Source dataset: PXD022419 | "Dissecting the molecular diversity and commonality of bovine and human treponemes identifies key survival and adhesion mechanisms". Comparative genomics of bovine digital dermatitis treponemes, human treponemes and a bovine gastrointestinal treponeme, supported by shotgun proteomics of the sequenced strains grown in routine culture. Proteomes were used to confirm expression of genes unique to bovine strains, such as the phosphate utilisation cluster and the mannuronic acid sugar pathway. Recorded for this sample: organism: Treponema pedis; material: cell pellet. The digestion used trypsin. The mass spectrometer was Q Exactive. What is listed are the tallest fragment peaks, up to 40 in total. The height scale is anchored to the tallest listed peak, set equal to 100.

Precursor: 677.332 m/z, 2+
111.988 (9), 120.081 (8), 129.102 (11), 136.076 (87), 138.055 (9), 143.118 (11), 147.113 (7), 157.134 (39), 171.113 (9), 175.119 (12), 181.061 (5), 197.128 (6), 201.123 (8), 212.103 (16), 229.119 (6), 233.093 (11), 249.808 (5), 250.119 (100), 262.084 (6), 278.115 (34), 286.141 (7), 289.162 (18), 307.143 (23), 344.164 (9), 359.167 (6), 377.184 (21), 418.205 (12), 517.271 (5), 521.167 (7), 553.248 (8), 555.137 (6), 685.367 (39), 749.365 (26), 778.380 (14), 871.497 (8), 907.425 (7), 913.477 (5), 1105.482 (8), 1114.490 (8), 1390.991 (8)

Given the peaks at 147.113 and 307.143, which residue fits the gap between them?
The gap is 160.030, which matches cysteine (C) with carbamidomethylation, residue mass 160.031.

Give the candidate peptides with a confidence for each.
NYVLDPVM(ox)VC(cam)K
Est. probability: 0.99

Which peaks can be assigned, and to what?
147.11 y1, 307.14 y2, 553.25 y4, 749.37 y6, 278.12 b2, 377.18 b3, 129.10 y1-H2O, 685.37 y6-CH4SO, 913.48 y8-CH4SO, 359.17 b3-H2O, 250.12 a2, 197.13 internal PV, 201.12 internal LD-CO, 229.12 internal LD, 344.16 internal PVM(ox), 136.08 imm. Y